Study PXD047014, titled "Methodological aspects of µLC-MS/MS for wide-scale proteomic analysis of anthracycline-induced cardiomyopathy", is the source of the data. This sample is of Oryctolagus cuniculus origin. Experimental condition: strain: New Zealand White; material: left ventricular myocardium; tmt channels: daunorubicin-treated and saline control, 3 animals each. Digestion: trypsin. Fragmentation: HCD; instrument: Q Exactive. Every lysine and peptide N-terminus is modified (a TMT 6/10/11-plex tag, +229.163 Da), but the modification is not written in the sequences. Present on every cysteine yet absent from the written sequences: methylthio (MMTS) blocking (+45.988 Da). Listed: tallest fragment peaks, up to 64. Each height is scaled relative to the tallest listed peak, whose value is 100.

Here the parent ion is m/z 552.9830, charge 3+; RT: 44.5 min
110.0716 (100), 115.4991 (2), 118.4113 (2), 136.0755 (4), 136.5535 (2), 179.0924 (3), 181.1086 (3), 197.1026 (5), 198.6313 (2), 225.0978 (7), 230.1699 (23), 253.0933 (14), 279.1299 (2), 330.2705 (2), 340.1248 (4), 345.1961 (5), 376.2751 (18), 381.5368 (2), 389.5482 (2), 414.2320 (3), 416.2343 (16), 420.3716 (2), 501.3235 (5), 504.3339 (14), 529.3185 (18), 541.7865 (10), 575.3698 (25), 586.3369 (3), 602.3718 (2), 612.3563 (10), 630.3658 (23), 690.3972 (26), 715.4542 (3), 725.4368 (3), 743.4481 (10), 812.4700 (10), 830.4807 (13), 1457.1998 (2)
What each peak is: Imm-H 110.0716; internal SH-CO 197.1026; internal SH 225.0978; intact tag 230.1699; internal HD 253.0933; internal SHD 340.1248; b_1 345.1961; y_1 376.2751; y_5++ 414.2320; b_2 416.2343; a_3 501.3235; y_2 504.3339; b_3 529.3185; b_8++ 541.7865; y_3 575.3698; a_4 602.3718; b_4-H2O 612.3563; b_4 630.3658; y_4 690.3972; a_5 715.4542; b_5-H2O 725.4368; b_5 743.4481; b_6-H2O 812.4700; b_6 830.4807
Candidate: DALTLSHDAQK (prob. 99%)
Calculated monoisotopic mass: 1655.9248 Da; Intensity explained: 91%; Cleavages seen: 10 of 10; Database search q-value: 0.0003